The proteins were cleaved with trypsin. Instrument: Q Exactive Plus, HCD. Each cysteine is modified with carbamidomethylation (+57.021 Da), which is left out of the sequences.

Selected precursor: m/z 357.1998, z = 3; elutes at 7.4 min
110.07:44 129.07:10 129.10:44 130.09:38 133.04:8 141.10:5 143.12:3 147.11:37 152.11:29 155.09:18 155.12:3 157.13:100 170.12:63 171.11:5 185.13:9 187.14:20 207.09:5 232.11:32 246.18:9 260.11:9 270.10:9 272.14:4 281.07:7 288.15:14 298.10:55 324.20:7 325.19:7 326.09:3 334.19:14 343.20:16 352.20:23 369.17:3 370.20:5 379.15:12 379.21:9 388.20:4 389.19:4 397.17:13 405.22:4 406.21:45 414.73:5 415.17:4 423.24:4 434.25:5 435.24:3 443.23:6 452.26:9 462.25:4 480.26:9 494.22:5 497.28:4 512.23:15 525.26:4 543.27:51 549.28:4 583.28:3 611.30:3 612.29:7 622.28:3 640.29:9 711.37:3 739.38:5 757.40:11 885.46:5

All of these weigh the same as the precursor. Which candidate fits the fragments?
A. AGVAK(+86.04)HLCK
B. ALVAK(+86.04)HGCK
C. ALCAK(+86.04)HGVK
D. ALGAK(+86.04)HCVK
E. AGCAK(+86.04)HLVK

D fits best. b and y ions that find a matching peak: 3 for A, 5 for B, 7 for C, 11 for D and 4 for E.

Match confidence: highly likely, 90%
Matched peaks: 110.07 (immonium H), 129.07 (internal GA), 129.10 (y(1)-H2O), 130.09 (y(1)-NH3), 133.04 (immonium C(cam)), 143.12 (internal LG-CO), 147.11 (y(1)), 157.13 (a(2)), 171.11 (internal LG), 185.13 (b(2)), 232.11 (internal CV-CO), 246.18 (y(2)), 260.11 (internal CV), 270.10 (internal HC-CO), 272.14 (y(4)²⁺), 298.10 (internal HC), 324.20 (internal K(+86.04)H-CO), 343.20 (internal GAK(+86.04)), 352.20 (internal K(+86.04)H), 379.21 (y(5)²⁺), 388.20 (y(3)-H2O), 389.19 (y(3)-NH3), 397.17 (internal HCV), 406.21 (y(3)), 414.73 (y(6)²⁺), 423.24 (internal AK(+86.04)H), 443.23 (y(7)²⁺), 480.26 (internal GAK(+86.04)H), 512.23 (internal K(+86.04)HC), 525.26 (y(4)-H2O), 543.27 (y(4)), 611.30 (internal K(+86.04)HCV), 757.40 (y(5)), 885.46 (y(7))